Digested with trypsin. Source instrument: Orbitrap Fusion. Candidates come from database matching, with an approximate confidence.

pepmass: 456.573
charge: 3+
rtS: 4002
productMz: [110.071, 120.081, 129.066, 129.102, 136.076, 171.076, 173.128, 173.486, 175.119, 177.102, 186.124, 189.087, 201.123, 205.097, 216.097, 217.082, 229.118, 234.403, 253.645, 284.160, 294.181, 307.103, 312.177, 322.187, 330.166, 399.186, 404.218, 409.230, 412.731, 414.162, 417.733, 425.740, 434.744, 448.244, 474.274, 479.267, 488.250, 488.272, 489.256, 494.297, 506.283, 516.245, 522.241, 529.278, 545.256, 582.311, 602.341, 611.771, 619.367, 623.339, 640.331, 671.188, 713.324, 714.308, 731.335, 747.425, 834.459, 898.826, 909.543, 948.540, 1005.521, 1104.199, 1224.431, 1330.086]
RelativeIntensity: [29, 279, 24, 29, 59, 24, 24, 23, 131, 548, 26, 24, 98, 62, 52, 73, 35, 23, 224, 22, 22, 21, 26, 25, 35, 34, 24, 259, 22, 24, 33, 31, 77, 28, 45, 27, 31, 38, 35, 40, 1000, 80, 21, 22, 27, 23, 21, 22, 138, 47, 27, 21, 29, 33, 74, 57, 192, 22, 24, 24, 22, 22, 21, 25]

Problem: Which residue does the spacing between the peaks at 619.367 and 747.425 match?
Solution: The interval measures 128.058 and matches glutamine (Q), residue mass 128.059.

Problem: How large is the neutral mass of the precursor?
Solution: The m/z less the proton mass (1.00728), all multiplied by 3, is 1366.697 Da.

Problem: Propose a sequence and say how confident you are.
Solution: GFTDISQLPPHR - confident

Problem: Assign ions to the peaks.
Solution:
imm. H	110.07
imm. F	120.08
internal IS-CO	173.13
y_1	175.12
a_2	177.10
internal TD-CO	189.09
internal IS	201.12
b_2	205.10
internal SQ	216.10
internal TD	217.08
internal DI	229.12
y_4(2+)	253.65
y_2	312.18
internal TDI	330.17
y_3	409.23
y_7(2+)	417.73
y_8(2+)	474.27
y_4-H2O	488.27
y_4-NH3	489.26
y_4	506.28
b_5-H2O	516.25
y_10(2+)	582.31
y_5-NH3	602.34
y_5	619.37
b_7-H2O	731.34
y_6	747.43
y_7	834.46

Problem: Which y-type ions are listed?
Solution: y1, y2, y3, y4, y5, y6, y7, y8 and y10.

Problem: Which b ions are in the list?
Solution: b2.